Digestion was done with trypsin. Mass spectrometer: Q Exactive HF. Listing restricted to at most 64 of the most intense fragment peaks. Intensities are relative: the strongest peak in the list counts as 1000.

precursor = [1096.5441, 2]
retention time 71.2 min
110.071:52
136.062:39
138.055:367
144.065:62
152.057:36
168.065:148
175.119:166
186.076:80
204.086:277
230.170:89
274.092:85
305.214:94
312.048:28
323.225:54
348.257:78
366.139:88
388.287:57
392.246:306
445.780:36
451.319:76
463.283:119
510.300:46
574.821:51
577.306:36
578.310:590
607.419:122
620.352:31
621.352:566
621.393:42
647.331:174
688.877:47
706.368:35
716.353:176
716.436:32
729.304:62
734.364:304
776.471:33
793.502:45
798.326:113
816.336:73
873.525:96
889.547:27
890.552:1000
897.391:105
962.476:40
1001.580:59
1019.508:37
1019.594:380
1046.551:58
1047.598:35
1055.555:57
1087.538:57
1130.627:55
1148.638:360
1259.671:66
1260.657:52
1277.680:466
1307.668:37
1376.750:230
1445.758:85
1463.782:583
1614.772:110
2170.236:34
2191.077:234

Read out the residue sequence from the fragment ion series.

Precursor m/z 1096.5441, charge 2+, neutral mass 2191.074 Da.

From the C-terminus, the y series, with water plus one proton (19.018) as its origin:
y1 175.119: +156.101 = R
y2 607.419: +432.300 = K(+304.21)
y3 793.502: +186.083 = W
y4 890.552: +97.050 = P
y5 1019.594: +129.042 = E
y6 1148.638: +129.044 = E
y7 1277.680: +129.042 = E
y8 1376.750: +99.070 = V
y9 1463.782: +87.032 = S
y10 1614.772: +150.990 = C(+47.98)
Difference between MH+ and the last y ion: 577.31 = a gap that fits C(+57.02) + L/I, or S + W, after taking off the terminal +304.21 (order open)

b fragments, read from the N-terminus, starting with one proton (1.007):
b1 392.246: +391.239 = S with the terminal +304.21
b2 463.283: +71.037 = A
b3 578.310: +115.027 = D
b4 729.304: +150.994 = C(+47.98)
b5 816.336: +87.032 = S

The matched peptide is [+304.2071]-SADC[+47.9847]SVEEEPWK[+304.2071]R, calculated mass 2191.071 Da.

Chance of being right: 90%
Peak identities:
- 175.119: y1+
- 607.419: y2+
- 793.502: y3+
- 890.552: y4+
- 1019.594: y5+
- 1148.638: y6+
- 574.821: y6++
- 1277.680: y7+
- 1376.750: y8+
- 688.877: y8++
- 1463.782: y9+
- 1614.772: y10+
- 392.246: b1+
- 463.283: b2+
- 578.310: b3+
- 729.304: b4+
- 816.336: b5+
- 776.471: y3-NH3+
- 873.525: y4-NH3+
- 1001.580: y5-H2O+
- 1130.627: y6-H2O+
- 1259.671: y7-H2O+
- 1260.657: y7-NH3+
- 1445.758: y9-H2O+
- 798.326: b5-H2O+
- 897.391: b6-H2O+
- 1087.538: prec-H2O++
- 716.436: int. PWK[+304.2071]
- 305.214: whole tag